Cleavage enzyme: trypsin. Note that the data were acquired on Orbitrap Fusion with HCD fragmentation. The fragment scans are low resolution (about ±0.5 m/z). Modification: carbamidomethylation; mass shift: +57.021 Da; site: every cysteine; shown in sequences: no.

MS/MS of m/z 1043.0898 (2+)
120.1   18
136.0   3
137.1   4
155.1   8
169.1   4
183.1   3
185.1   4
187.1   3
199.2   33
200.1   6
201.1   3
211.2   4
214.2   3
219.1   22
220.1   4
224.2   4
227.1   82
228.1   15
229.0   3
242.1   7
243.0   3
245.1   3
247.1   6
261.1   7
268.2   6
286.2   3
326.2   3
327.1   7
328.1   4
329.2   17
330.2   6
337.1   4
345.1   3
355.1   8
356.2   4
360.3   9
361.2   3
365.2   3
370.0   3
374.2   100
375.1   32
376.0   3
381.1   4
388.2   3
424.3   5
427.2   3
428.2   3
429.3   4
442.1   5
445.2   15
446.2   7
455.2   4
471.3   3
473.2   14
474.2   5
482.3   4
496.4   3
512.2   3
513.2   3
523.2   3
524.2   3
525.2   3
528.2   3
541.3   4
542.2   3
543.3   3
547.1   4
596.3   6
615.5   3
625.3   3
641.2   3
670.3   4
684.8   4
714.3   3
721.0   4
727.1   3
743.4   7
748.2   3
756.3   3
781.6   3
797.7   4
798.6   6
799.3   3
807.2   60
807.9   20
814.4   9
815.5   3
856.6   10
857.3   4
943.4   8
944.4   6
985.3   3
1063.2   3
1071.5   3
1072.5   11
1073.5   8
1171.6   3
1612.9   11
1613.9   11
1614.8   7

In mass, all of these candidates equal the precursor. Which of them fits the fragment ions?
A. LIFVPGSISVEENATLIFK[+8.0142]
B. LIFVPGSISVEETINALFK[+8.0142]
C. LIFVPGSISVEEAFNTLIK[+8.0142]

Option C. The matched b and y ions number 13 for A, 12 for B and 17 for C.

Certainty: 99%
Ion assignments:
imm. F	120.1
y1-H2O+	137.1
y1+	155.1
a2+	199.2
b2+	227.1
y2+	268.2
b3+	374.2
b3+ M+1	375.1
y3+	381.1
a4+	445.2
b4-H2O+	455.2
b4+	473.2
b4+ M+1	474.2
y4+	482.3
y5+	596.3
b7+	714.3
y6+	743.4
y15++	807.2
y7+	814.4
y7+ M+1	815.5
y16++	856.6
y8+	943.4
y8+ M+1	944.4
y9+	1072.5
y9+ M+1	1073.5
y10+	1171.6
y15+	1612.9
y15+ M+1	1613.9